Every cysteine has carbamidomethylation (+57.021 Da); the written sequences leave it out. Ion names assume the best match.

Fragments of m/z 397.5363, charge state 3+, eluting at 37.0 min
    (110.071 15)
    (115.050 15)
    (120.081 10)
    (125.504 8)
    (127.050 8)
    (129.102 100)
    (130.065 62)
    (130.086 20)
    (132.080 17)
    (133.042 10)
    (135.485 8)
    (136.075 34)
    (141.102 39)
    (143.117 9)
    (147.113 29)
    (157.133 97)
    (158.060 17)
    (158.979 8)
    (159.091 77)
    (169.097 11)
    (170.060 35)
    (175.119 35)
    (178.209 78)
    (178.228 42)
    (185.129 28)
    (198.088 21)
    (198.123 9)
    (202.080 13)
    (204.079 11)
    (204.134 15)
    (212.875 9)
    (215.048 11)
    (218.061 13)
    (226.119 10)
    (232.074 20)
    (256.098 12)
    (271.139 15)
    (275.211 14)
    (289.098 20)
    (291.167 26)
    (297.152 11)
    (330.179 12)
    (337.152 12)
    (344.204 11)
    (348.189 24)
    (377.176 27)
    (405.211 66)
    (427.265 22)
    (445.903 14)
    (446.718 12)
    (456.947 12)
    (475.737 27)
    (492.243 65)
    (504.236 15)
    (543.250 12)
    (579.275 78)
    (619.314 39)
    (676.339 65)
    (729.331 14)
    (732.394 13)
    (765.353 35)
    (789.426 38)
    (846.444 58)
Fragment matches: 175.119: y1 +R, 377.176: y3 +SD, 619.314: y4 +K[GG], 676.339: y5 +G, 789.426: y6 +L, 846.444: y7 +G, 185.129: b2 +IA, 157.133: a2, 289.098: internal ACG, 133.042: imm. C(cam)
Putative peptide: IACGLGK[GG]SDR (almost certain, 99%)
Chemical formula: C47H83N17O17S | Calculated monoisotopic mass: 1189.5874 Da | Precursor mass error: -0.2 ppm | Bonds covered: 7 of 9 | Taxon: Homo sapiens | Measured neutral mass: 1189.587 Da | Residues the ladder does not order: I1-A2, S8-D9

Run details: Organism(s): Homo sapiens. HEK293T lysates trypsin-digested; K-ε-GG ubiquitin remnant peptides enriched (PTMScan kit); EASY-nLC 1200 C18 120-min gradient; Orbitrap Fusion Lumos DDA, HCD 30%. Proteolysis was carried out with trypsin. The mass spectrometer used was Orbitrap Fusion Lumos, with HCD as the fragmentation method.